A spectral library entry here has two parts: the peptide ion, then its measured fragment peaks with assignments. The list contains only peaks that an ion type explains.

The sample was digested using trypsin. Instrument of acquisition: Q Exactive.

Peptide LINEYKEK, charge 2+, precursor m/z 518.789
102.055 [3] "E immonium",
129.103 [56] "y1-H2O",
130.087 [5] "y1-NH3",
136.076 [16] "Y immonium",
147.113 [5] "y1",
199.181 [100] "a2",
216.098 [7] "internal-NE-CO",
226.083 [7] "internal-NE-H2O",
227.176 [10] "b2",
228.133 [4] "internal-IN",
244.093 [33] "internal-NE",
258.145 [11] "y2-H2O",
276.156 [12] "y2",
292.166 [25] "internal-YK",
357.177 [6] "internal-INE",
386.240 [4] "y3-H2O",
404.251 [17] "y3",
407.157 [21] "internal-NEY",
421.208 [8] "internal-EYK",
567.315 [24] "y4",
678.352 [2] "y5-H2O",
696.357 [6] "y5",
793.375 [11] "y6-NH3",
810.400 [61] "y6",
923.479 [9] "y7"
Estimated confidence: 99%

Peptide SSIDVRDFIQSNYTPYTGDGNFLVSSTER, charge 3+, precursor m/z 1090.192
101.071 [20] "Q immonium",
120.081 [12] "F immonium",
136.076 [100] "Y immonium",
175.071 [12] "b2",
175.119 [40] "y1",
202.083 [16] "internal-SN",
216.097 [11] "internal-QS",
233.130 [54] "internal-PY-CO",
261.122 [15] "internal-PY",
265.117 [14] "internal-YT",
362.169 [11] "internal-YTP",
492.244 [10] "y4",
579.273 [99] "y5",
678.342 [41] "y6",
773.375 [13] "b7",
791.428 [23] "y7",
920.439 [17] "b8",
1005.533 [15] "a9",
1033.529 [54] "b9",
1109.551 [73] "y10",
1161.582 [43] "b10",
1224.571 [25] "y11",
1281.592 [42] "y12",
1362.677 [21] "b12",
1382.648 [35] "y13",
1642.777 [98] "y15"
Estimated confidence: 99%

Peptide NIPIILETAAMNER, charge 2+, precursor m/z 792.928
175.119 [20] "y1",
183.150 [93] "internal-IP-CO",
199.181 [8] "internal-II-CO",
200.140 [75] "a2",
211.145 [100] "internal-IP",
227.176 [8] "internal-II",
228.135 [17] "b2",
243.134 [4] "internal-LE",
244.093 [4] "internal-NE",
324.229 [41] "internal-IPI",
325.187 [5] "b3",
401.180 [6] "y3-NH3",
549.245 [7] "y4",
620.284 [19] "y5",
691.319 [17] "y6",
903.391 [3] "y8-H2O",
921.408 [63] "y8",
1034.496 [84] "y9",
1147.581 [85] "y10",
1260.646 [10] "y11",
1357.713 [84] "y12"
Estimated confidence: 99%